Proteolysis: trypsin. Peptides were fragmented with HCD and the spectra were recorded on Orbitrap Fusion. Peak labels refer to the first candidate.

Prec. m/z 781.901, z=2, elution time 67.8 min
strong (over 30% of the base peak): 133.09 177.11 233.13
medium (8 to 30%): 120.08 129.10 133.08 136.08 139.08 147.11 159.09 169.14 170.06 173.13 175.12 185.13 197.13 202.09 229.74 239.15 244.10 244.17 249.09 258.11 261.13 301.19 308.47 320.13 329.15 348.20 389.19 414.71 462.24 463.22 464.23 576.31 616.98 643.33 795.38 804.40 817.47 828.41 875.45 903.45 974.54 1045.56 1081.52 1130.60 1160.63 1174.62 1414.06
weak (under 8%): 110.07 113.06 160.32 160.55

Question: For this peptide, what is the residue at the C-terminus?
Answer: Residue: lysine (K).

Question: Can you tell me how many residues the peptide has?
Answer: Peptide length = 14 residues.

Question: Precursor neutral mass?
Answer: 1561.787 Da, the result of (m/z minus 1.00728) times 2.

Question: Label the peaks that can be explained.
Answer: y1 +K at 147.11, y3 +NS at 348.20, y4 +D at 463.22, y5 +I at 576.31, y8 +DAL at 875.45, y9 +V at 974.54, y10 +A at 1045.56, y11 +E at 1174.62, b2 +M(+15.99)I at 261.13, b3 +Q at 389.19, y1-18 at 129.10, y12-17(2+) at 643.33, a2 at 233.13, int(QEA) at 329.15

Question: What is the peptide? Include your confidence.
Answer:
  M(+15.99)IQEAVDALIDNSK [99%]

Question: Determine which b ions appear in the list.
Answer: b2 and b3.

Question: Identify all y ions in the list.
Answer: y1, y3, y4, y5, y8, y9, y10 and y11.

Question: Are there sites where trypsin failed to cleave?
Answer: Missed sites: 0.